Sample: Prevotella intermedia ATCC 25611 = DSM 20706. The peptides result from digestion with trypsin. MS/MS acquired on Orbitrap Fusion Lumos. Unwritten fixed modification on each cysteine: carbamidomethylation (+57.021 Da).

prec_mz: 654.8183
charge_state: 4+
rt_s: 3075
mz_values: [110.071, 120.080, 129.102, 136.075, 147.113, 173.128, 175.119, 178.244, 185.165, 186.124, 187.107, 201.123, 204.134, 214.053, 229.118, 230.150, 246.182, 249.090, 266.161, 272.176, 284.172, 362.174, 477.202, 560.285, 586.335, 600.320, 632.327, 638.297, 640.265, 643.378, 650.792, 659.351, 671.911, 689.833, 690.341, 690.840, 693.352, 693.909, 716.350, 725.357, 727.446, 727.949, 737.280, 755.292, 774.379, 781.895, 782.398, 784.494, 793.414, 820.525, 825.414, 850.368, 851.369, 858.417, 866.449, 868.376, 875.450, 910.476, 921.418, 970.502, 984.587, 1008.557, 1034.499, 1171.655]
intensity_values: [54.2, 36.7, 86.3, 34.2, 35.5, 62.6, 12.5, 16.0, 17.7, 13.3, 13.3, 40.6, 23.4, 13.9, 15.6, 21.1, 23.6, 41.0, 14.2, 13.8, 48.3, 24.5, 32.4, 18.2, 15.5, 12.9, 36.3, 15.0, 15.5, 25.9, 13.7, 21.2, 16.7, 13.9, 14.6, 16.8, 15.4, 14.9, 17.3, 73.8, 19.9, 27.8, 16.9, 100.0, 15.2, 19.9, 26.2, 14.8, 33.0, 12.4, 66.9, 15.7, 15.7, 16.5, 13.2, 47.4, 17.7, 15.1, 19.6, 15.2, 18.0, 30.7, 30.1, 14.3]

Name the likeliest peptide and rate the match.
TM[Oxidation]IDYDIVSIADTKIM[Oxidation]DVFEHK
P(correct): 0.99
Close rivals: n/a

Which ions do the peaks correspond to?
110.071 imm H, 120.080 imm F, 129.102 y1-H2O, 136.075 imm Y, 147.113 y1, 173.128 internal-SI-CO, 187.107 internal-VS, 201.123 internal-SI, 229.118 internal-ID, 230.150 internal-TK, 249.090 b2, 266.161 y2-H2O, 284.172 y2, 362.174 b3, 477.202 b4, 560.285 y4, 600.320 y10-CH4SO 2+, 632.327 y10 2+, 640.265 b5, 659.351 y5, 689.833 y11 2+, 690.341 y11 2+ M+1, 690.840 y11 2+ M+2, 693.352 y12-CH4SO 2+, 716.350 y12-H2O 2+, 725.357 y12 2+, 737.280 b6-H2O, 755.292 b6, 774.379 y6, 781.895 y13 2+, 782.398 y13 2+ M+1, 793.414 y14-CH4SO 2+, 825.414 y14 2+, 850.368 b7-H2O, 851.369 b7-H2O M+1, 868.376 b7, 921.418 y7, 970.502 y8-CH4SO, 1034.499 y8